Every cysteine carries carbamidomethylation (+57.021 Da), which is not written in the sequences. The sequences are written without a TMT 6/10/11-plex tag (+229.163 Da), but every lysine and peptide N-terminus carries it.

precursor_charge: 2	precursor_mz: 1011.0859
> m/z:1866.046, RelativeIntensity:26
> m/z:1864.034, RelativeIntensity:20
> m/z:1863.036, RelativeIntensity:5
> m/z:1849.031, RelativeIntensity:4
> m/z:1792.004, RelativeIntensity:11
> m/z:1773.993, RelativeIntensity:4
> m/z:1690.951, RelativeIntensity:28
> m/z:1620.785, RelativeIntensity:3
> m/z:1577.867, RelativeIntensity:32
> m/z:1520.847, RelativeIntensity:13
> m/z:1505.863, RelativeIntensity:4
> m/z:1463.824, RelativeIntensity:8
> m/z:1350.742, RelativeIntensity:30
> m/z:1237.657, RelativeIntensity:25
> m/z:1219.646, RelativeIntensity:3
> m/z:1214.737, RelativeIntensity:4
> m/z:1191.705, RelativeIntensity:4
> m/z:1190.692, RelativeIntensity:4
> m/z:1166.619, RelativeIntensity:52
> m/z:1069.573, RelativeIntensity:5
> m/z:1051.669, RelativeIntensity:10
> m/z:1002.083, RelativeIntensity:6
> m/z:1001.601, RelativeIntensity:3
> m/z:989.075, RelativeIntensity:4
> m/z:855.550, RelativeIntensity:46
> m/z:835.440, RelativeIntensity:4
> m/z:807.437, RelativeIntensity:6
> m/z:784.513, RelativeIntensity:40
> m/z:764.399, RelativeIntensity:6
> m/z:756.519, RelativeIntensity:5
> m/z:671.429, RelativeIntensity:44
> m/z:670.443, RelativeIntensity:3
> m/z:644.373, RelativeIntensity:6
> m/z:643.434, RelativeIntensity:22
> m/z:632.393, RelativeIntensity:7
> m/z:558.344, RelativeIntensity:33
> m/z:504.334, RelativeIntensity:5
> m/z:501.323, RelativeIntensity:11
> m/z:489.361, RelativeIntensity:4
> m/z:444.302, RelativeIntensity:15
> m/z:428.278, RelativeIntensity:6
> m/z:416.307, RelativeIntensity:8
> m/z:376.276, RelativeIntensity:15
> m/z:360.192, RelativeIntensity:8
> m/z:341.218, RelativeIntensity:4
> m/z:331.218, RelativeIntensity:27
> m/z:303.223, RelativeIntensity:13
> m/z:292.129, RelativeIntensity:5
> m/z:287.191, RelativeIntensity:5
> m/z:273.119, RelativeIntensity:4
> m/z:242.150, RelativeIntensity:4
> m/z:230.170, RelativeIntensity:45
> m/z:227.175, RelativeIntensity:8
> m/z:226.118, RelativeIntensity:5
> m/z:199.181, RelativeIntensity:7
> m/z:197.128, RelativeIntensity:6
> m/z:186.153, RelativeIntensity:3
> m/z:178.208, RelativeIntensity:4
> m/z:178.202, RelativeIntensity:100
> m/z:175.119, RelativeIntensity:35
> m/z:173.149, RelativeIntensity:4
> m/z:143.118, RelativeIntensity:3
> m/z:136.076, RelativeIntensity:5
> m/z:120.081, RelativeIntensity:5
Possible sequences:
#1 TLGGILAPVYYGALIDR (prob. 99%)
Formula: C92[13C]4H154N21[15N]O25 | Theoretical neutral mass: 2020.1560 Da | Mass error: +0.6 ppm | Bond coverage: 13 of 16 | Protein: Solute carrier organic anion transporter family member 1B2 (Slco1b2, Q9JJL3) | Position in protein: 577-593 | Order taken from the database: G12-A13, L14-D16
Assigned peaks:
- 1166.619: y10
- 855.550: b7
- 230.170: cleaved tag
- 671.429: b5
- 784.513: b6
- 175.119: y1
- 558.344: b4
- 1577.867: y15
- 1350.742: y12
- 1690.951: y16
- 331.218: b1
- 1237.657: y11
- 643.434: a5
- 444.302: b2
- 1520.847: y14
- 303.223: a1
- 501.323: b3
- 1051.669: b9
- 416.307: a2
- 1463.824: y13
- 227.175: int(IL)
- 360.192: int(PVY)
- 199.181: int(IL-CO)
- 807.437: y7
- 1002.083: prec-H2O++
- 197.128: int(PV)
- 644.373: y6
- 756.519: a6
- 1069.573: y9
- 136.076: imm. Y
- 292.129: int(YGA)
- 341.218: int(LGGI)
- 1505.863: b13
- 273.119: y2-NH3
- 242.150: int(GAL)
- 1214.737: b10
- 1219.646: y11-H2O

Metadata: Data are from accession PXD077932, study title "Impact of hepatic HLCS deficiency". Biological source: Mus musculus. Experimental condition: run type: fraction series; material: liver; genotype: Hlcs floxed; time: 24 h fasted; tmt mix: eGFP-injected control and iCre-injected Hlcs liver knockout; fraction: 24. The protein sample was treated with trypsin for digestion. The instrument was Orbitrap Fusion Lumos, and the fragmentation method was HCD.